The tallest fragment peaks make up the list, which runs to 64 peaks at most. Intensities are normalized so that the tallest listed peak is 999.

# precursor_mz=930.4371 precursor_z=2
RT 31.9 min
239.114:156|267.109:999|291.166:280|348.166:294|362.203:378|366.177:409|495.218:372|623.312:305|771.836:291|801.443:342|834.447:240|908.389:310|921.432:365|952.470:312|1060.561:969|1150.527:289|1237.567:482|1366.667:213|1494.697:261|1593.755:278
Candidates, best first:
1) HEVEKSEISENTDASGK [confident]
Mods: none; Elemental formula: C75H122N22O33; Calculated mass: 1858.8545 Da; Intensity explained: 73%; Protein: LIM domain and actin-binding protein 1 (LIMA1, Q9UHB6); Location: 170-186; Order not fixed by the main ion series: H1-E2, E7-I8, S9-D13, S15-K17
Identified fragments:
267.109,b2
1237.567,y12
366.177,b3
362.203,y4
495.218,b4
921.432,p-H2O++
952.470,b8
908.389,y9
623.312,b5
348.166,b3-H2O
1150.527,y11
291.166,y3
1593.755,y15
1494.697,y14
239.114,a2

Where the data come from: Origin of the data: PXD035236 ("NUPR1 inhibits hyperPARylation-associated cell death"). Sample: Homo sapiens. Sample conditions: strain: MiaPaCa-2; material: cell lysate immunoprecipitate; genotype: Flag-NUPR1 overexpression; treatment: glucose starvation; time: 24 h; extract: anti-Flag immunoprecipitation. The proteins had been digested by trypsin. Recorded with HCD fragmentation (instrument: Q Exactive Plus).